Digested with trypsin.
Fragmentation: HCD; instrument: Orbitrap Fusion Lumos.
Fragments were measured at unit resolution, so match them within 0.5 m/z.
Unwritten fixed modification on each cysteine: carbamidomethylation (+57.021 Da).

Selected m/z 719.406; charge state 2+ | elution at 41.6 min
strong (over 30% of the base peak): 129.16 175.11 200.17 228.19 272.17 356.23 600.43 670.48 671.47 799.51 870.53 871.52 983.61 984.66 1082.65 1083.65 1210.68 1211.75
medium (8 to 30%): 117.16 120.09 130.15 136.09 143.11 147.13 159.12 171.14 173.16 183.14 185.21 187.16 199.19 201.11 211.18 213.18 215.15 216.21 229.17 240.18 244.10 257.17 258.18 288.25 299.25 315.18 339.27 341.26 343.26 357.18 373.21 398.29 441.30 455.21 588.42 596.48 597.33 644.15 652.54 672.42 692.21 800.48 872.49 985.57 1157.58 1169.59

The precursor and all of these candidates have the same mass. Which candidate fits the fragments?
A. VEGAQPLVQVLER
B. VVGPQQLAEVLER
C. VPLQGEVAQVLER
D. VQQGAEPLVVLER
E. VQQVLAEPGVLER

The answer is E. Matched b and y ions: 4 for A, 2 for B, 2 for C, 5 for D and 10 for E.

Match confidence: firm
Ion assignments:
670.48  y(6)
983.61  y(9)
228.19  b(2)
870.53  y(8)
984.66  y(9) 13C
356.23  b(3)
1082.65  y(10)
175.11  y(1)
200.17  a(2)
871.52  y(8) 13C
671.47  y(6) 13C
1210.68  y(11)
1083.65  y(10) 13C
1211.75  y(11) 13C
799.51  y(7)
211.18  b(2)-NH3
339.27  b(3)-NH3
800.48  y(7) 13C
455.21  b(4)